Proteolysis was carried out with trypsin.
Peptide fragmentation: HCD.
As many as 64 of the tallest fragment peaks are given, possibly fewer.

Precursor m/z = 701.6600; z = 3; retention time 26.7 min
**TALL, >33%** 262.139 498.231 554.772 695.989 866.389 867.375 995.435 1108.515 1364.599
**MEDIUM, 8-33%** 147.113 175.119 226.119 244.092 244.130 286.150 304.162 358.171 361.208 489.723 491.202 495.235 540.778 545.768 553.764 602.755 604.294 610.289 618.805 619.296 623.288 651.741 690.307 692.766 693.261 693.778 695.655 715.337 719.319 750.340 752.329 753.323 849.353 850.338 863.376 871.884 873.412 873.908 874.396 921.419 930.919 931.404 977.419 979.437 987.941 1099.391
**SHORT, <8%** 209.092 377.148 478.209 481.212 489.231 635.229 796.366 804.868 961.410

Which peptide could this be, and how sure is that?
* KNN[+0.9840]HQEDKIEFDNEVDK	90%
* KN[+0.9840]NHQEDKIEFDNEVDK	10%
The fragments leave the site open.

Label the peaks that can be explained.
147.113  y1
262.139  y2
361.208  y3
604.294  y5
719.319  y6
866.389  y7
1108.515  y9
618.805  y10(2+)
804.868  y13(2+)
930.919  y15(2+)
987.941  y16(2+)
358.171  b3
495.235  b4
623.288  b5
752.329  b6
498.231  b8(2+)
554.772  b9(2+)
619.296  b10(2+)
750.340  b12(2+)
871.884  b14(2+)
921.419  b15(2+)
244.130  y2-H2O
977.419  y8-H2O
796.366  y13-NH3(2+)
226.119  b2-NH3
478.209  b4-NH3
849.353  b7-H2O
850.338  b7-NH3
489.231  b8-H2O(2+)
489.723  b8-NH3(2+)
545.768  b9-H2O(2+)
610.289  b10-H2O(2+)
863.376  b14-NH3(2+)
695.655  prec-H2O(3+)
695.989  prec-NH3(3+)
244.092  internal NE
377.148  internal FDN

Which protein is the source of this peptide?
Receptor-type tyrosine-protein phosphatase C (PTPRC, P08575), residues 1238 to 1254.